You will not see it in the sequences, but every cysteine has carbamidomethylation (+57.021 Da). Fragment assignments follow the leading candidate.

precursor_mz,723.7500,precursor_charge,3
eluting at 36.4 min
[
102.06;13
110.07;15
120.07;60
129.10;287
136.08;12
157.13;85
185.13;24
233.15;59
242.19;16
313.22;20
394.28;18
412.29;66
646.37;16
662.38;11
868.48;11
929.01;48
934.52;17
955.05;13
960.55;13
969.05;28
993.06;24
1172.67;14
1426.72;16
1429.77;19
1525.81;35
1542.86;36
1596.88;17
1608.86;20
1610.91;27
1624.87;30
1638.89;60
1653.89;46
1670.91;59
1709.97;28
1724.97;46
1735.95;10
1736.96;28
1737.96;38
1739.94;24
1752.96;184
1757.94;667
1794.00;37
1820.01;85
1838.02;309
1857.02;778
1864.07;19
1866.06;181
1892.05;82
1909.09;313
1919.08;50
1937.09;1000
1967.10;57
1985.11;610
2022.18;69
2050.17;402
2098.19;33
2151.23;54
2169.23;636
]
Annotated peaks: 120.07 y1 +T, 233.15 y2 +I, 1172.67 y11, 1429.77 y13 +QE, 1542.86 y14 +L, 1670.91 y15 +Q, 1757.94 y16 +S, 1857.02 y17 +V, 929.01 y17++, 1985.11 y18 +K, 993.06 y18++, 662.38 y18+++, 2098.19 y19 +L, 185.13 b2 +AL, 313.22 b3 +K, 412.29 b4 +V, 1736.96 b16, 1838.02 b17 +T, 1937.09 b18 +V, 969.05 b18++, 2050.17 b19 +I, 102.06 y1-H2O, 1653.89 y15-NH3, 1739.94 y16-H2O, 1967.10 y18-H2O, 394.28 b4-H2O, 1820.01 b17-H2O, 1919.08 b18-H2O, 157.13 a2, 1909.09 a18, 2022.18 a19, 2169.23 precursor, 242.19 LK internal, 1737.96 b16 M+1
Candidate: ALKVSQLQERTGRTAPTVIT [confident]
Chemical formula: C93H165N29O30
Monoisotopic mass: 2168.2277 Da
Precursor mass error: +0.2 ppm
Matched intensity: 82%
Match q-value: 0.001
Protein's organism: Homo sapiens
Neutral mass: 2168.228 Da
Order not fixed by the main ion series: Q8-E9, R10-P16

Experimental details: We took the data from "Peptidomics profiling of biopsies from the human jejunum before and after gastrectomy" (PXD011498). The biological material was derived from Homo sapiens. Sample details: material: jejunum biopsy tissue; extract: peptides, guanidine HCl homogenate, acetonitrile precipitation, HLB solid phase extraction, reduced and alkylated. Proteolytic digestion was not part of the sample preparation. Instrument of acquisition: Q Exactive.